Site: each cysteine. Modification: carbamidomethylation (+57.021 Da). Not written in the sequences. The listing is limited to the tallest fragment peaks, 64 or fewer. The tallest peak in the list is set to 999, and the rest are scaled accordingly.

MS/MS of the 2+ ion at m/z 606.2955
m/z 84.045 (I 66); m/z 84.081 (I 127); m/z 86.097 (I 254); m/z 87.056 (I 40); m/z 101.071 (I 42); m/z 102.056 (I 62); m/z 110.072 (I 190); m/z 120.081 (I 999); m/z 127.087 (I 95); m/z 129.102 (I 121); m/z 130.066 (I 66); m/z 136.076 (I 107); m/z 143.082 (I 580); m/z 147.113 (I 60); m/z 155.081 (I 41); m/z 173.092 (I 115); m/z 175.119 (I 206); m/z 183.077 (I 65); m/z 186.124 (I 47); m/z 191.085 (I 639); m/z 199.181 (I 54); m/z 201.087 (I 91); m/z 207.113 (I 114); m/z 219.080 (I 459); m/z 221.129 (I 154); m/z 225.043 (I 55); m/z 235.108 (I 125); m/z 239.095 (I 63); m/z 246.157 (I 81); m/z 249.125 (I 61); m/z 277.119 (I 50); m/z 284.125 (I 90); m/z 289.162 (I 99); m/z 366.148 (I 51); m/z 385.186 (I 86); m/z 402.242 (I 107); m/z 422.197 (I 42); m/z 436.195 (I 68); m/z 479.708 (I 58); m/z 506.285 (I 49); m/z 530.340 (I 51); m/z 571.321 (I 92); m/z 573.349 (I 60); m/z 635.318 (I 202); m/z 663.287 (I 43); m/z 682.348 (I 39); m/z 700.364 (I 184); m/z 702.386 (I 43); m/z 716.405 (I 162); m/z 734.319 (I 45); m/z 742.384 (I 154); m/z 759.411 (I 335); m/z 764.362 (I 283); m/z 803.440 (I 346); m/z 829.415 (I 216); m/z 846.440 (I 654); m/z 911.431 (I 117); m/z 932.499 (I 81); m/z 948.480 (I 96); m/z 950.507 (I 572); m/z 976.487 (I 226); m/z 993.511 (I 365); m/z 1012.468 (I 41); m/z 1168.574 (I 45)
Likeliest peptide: SMFSGEK[Carbamyl]INR, high, 90%
Molecular formula: C50H82N16O17S; Precursor mass error: -0.0 ppm; Matched intensity: 51%; Bond coverage: 8 of 9; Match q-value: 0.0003; Observed mass: 1210.576 Da
Interpreted peaks: 175.119: y1+, 289.162: y2+, 402.242: y3+, 573.349: y4+, 702.386: y5+, 759.411: y6+, 846.440: y7+, 993.511: y8+, 219.080: b2+, 366.148: b3+, 742.384: y6-NH3+, 829.415: y7-NH3+, 976.487: y8-NH3+, 191.085: a2+, 207.113: internal FS-CO, 235.108: internal FS, 84.045: immonium E-H2O, 86.097: immonium L/I, 87.056: immonium N, 102.056: immonium E, 120.081: immonium F

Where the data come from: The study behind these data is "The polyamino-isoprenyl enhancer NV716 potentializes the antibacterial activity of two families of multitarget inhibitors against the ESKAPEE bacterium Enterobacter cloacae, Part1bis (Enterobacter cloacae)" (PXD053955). Sample from Enterobacter cloacae. Recorded for this sample: strain: ATCC 23355; material: cell lysate; extract: streptavidin enrichment of click-labelled proteins. Cleavage enzyme: trypsin. The experiment used Q Exactive Plus as its mass spectrometer. Charge deconvolution was applied to those fragments whose charge was readable.